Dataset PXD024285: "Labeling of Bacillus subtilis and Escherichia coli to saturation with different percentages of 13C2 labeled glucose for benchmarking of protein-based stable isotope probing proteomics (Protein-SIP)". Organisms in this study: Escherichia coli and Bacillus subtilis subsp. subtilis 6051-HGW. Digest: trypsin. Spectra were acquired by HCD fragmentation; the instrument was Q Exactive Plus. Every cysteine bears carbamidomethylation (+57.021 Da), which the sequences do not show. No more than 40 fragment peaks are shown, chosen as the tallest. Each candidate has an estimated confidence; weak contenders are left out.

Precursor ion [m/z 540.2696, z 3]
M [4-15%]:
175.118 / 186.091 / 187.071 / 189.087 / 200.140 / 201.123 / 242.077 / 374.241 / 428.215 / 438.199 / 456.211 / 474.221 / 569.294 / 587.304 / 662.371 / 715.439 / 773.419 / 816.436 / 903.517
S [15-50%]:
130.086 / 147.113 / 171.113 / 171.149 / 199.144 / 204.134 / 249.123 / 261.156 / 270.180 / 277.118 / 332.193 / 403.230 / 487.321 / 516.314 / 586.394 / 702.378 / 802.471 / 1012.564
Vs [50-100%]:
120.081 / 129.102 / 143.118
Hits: {"EGSSLLGSDAGELAGAGK": "almost certain, 99%"}
Modified residues: none; Formula: C66H111N19O28; Theoretical neutral mass: 1617.7846 Da; Precursor error: +1.5 ppm; Share of listed intensity explained: 36%; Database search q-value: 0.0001; From protein: 4-hydroxy-tetrahydrodipicolinate reductase (dapB, P58209); Species: Escherichia coli; Measured neutral mass: 1617.787 Da
Labelled peaks:
147.11  y1
204.13  y2
332.19  y4
403.23  y5
516.31  y6
702.38  y8
773.42  y9
187.07  b2
474.22  b5
587.30  b6
129.10  y1-H2O
130.09  y1-NH3
456.21  b5-H2O
569.29  b6-H2O
Probably mixed in: AVVVTSGTTSEVLLNK (3+), giving b2 171.11, y2 261.16, b3 270.18, y3 374.24, y4 487.32, y5 586.39, y6 715.44, y7 802.47, y8 903.52